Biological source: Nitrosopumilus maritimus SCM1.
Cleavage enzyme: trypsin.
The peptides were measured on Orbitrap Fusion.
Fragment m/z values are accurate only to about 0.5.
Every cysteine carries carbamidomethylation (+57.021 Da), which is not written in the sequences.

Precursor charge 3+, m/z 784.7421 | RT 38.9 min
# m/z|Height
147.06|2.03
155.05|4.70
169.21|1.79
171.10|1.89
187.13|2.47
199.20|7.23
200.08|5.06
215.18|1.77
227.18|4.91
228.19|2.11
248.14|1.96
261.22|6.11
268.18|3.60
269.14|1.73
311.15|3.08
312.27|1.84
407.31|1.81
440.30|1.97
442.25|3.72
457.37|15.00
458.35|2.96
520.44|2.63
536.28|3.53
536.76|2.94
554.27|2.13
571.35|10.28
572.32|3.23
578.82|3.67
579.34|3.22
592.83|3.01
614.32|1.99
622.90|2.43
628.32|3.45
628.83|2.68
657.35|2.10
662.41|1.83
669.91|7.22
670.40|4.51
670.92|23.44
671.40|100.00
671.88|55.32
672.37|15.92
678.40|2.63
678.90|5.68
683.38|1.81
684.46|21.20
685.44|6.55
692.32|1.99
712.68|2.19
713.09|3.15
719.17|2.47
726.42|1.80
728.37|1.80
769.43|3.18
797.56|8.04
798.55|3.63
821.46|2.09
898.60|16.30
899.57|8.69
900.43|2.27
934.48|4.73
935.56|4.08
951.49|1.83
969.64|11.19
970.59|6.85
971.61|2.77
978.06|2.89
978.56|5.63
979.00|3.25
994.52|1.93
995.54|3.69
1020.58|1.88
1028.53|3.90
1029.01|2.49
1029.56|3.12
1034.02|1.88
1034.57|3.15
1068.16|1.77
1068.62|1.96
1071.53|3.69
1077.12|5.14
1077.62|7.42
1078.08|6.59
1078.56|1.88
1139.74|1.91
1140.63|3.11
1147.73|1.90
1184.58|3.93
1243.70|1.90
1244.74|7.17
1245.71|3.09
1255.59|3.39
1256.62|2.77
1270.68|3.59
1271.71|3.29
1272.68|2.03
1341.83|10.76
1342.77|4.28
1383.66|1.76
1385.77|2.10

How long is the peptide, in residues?
It contains 23 residues.

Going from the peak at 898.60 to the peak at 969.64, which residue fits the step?
The step is 71.04; alanine (A) has residue mass 71.04 and matches it.

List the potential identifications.
AGAPTSLTMHDMGLATIINPVNK
Confidence in the match: 0.99
Other contenders: nothing close

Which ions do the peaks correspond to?
y2	261.22
y4	457.37
y4 iso1	458.35
y5	571.35
y5 iso1	572.32
a8	671.40
y6	684.46
y6 iso1	685.44
y7	797.56
y7 iso1	798.55
y8	898.60
y8 iso1	899.57
y17(2+)	934.48
y9	969.64
y9 iso1	970.59
y18(2+)	978.06
y19(2+)	1028.53
y20(2+)	1077.12
y11	1139.74
b14	1383.66
y13	1385.77

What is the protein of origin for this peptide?
Transcription initiation factor IIB (tfb, A9A511), residues 60 to 82.

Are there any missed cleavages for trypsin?
There are none.